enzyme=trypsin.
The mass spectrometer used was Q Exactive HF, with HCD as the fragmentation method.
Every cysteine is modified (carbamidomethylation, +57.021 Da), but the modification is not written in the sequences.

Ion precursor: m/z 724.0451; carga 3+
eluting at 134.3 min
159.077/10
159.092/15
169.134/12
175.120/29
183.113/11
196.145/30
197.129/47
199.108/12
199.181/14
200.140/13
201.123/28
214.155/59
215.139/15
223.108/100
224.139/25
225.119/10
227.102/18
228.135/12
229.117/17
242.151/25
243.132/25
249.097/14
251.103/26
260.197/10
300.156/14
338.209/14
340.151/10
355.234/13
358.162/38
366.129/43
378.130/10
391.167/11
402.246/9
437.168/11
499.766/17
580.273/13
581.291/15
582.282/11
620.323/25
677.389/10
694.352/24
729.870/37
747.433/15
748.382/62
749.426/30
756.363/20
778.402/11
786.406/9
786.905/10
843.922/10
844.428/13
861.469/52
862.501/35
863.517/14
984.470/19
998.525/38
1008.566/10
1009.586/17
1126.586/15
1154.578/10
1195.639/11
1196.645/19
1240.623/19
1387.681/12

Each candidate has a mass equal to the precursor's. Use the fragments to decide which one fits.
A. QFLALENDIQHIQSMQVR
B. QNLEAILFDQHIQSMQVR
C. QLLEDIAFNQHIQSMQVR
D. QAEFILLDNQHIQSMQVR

C; QLLEDIAFNQHIQSMQVR. The number of matched b and y ions is 8 for A, 8 for B, 16 for C and 9 for D.

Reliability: high
Identified fragments:
y1: 175.120
y3: 402.246
y5: 620.323
y6: 748.382
y7: 861.469
y8: 998.525
y8^2: 499.766
y9: 1126.586
y10: 1240.623
y11: 1387.681
y11^2: 694.352
y12^2: 729.870
y13^2: 786.406
y14^2: 843.922
b2: 242.151
b3: 355.234
y7-NH3: 844.428
b2-H2O: 224.139
b3-NH3: 338.209
b5-H2O: 581.291
b5-NH3: 582.282
b10-H2O: 1154.578
a2: 214.155
internal QV-CO: 200.140
internal DI-CO: 201.123
internal QV: 228.135
internal DI: 229.117
internal DIA: 300.156
internal LED-H2O: 340.151
internal LED: 358.162
y13^2 iso1: 786.905